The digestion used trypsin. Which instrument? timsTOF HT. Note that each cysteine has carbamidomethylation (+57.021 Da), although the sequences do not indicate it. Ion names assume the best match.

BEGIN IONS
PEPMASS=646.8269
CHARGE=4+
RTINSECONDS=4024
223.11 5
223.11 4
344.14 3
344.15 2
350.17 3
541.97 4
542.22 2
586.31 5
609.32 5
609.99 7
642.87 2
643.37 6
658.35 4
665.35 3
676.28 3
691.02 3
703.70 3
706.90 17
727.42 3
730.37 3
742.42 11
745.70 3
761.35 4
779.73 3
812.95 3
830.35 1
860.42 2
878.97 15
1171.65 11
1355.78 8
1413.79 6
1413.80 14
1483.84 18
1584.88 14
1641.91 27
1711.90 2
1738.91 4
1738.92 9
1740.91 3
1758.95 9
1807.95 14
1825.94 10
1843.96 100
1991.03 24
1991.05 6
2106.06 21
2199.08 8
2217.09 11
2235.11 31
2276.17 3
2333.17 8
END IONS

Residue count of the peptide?
23 residues.

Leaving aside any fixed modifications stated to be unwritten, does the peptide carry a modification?
Yes, specifically deamidation on N8.

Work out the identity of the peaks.
727.42 [y6] | 1171.65 [y9] | 642.87 [y10++] | 1355.78 [y11] | 706.90 [y12++] | 1483.84 [y13] | 742.42 [y13++] | 1584.88 [y14] | 1641.91 [y15] | 878.97 [y16++] | 586.31 [y16+++] | 1843.96 [y17] | 1991.03 [y18] | 2106.06 [y19] | 2235.11 [y20] | 745.70 [y20+++] | 350.17 [b3] | 812.95 [y15-NH3++] | 1738.92 [y16-H2O] | 1825.94 [y17-H2O] | 2217.09 [y20-H2O] | 223.11 [a2] | 344.14 [int(VED)]

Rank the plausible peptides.
SYVEDFSN(deam)GTAGALCKRPWAVVR 90% / SYVEDFSNGTAGALCKRPWAVVR selected as M+1 5%
The extra dalton could be deamidation or an isotope peak.

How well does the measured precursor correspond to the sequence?
The m/z should be 646.8208 in theory, so the error is +9.5 ppm.

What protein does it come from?
Capsid and scaffold protein (A0A6M4B771, Pseudomonas phage), residues 356 to 378.